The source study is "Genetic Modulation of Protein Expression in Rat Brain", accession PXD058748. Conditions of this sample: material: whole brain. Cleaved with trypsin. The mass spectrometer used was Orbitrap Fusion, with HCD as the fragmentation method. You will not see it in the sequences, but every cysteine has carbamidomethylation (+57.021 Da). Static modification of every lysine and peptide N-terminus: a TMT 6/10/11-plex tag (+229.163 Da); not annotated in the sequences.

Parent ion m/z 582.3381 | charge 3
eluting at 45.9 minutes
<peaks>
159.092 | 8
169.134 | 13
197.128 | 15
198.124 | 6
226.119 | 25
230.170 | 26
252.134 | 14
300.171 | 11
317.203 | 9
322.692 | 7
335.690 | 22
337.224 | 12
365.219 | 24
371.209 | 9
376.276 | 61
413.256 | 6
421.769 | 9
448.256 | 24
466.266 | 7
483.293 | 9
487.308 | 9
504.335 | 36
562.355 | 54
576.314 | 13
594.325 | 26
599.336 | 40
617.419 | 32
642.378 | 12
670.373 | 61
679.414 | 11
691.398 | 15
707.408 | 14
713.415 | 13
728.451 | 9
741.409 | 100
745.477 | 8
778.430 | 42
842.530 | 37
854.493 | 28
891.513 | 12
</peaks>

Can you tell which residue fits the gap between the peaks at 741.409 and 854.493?
Peak-to-peak difference 113.084; matches leucine or isoleucine (L/I), residue mass 113.084.

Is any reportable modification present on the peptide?
No reportable modification.

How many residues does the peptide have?
13 amino acid residues.

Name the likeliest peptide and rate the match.
SPAGGAALLSEWK
ID confidence: 0.99
Other candidates: none in contention

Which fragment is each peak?
b7+: 741.41
y1+: 376.28
b6+: 670.37
y2+: 562.36
y4+: 778.43
b5+: 599.34
b8+: 854.49
cleaved tag: 230.17
int PAG: 226.12
y3+: 691.40
a7+: 713.42
y5+: 891.51
a6+: 642.38
b1+: 317.20
immonium W: 159.09

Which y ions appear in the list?
y1, y2, y3, y4 and y5.

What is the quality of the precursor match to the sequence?
The calculated m/z is 582.3381, so the error is 0.0 ppm.

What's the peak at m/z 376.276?
That's y1+ at m/z 376.276, in other words the last residue (K), charge 1+.

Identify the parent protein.
Sphingomyelin phosphodiesterase 3 (Smpd3, O35049), residues 104 to 116.